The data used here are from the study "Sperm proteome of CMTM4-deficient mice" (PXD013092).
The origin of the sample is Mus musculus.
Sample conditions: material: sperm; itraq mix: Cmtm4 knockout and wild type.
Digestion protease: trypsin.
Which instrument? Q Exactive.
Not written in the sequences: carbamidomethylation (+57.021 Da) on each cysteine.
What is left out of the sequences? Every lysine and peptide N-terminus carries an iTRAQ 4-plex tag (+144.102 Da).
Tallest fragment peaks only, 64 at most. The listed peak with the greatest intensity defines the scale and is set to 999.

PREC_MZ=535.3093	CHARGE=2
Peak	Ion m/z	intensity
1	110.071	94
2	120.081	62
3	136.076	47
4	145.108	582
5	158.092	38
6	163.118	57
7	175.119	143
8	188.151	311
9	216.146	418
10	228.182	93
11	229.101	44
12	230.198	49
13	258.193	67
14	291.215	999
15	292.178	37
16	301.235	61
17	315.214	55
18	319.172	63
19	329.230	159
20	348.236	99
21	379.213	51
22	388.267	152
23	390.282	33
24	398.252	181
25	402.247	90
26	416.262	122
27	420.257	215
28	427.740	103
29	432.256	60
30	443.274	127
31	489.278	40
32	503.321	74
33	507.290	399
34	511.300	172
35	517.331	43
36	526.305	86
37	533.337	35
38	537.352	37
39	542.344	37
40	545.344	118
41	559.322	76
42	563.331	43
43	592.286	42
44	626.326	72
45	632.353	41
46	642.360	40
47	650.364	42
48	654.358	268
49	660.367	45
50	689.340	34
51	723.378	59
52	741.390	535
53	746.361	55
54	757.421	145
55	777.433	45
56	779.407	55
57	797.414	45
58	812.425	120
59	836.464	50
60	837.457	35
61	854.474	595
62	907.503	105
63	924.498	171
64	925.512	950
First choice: ALSFSEK
Chance of being right: 0.99
Modified residues: only the fixed ones; Precursor error: -1.7 ppm; Intensity explained: 61%; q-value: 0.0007; Taxon: Mus musculus; Observed mass: 1068.604 Da; Order not shown by the fragments: none
Fragment assignments: imm F at 120.081 | cleaved tag at 145.108 | a1 at 188.151 | b1 at 216.146 | y1 at 291.215 | a2 at 301.235 | y4-NH3^2+ at 319.172 | b2 at 329.230 | a3 at 388.267 | b3-H2O at 398.252 | y2-H2O at 402.247 | b3 at 416.262 | y2 at 420.257 | y6^2+ at 427.740 | y3-H2O at 489.278 | y3 at 507.290 | precursor-H2O^2+ at 526.305 | b4 at 563.331 | b5-H2O at 632.353 | b5 at 650.364 | y4 at 654.358 | y5-H2O at 723.378 | y5 at 741.390 | b6 at 779.407 | y6-H2O at 836.464 | y6 at 854.474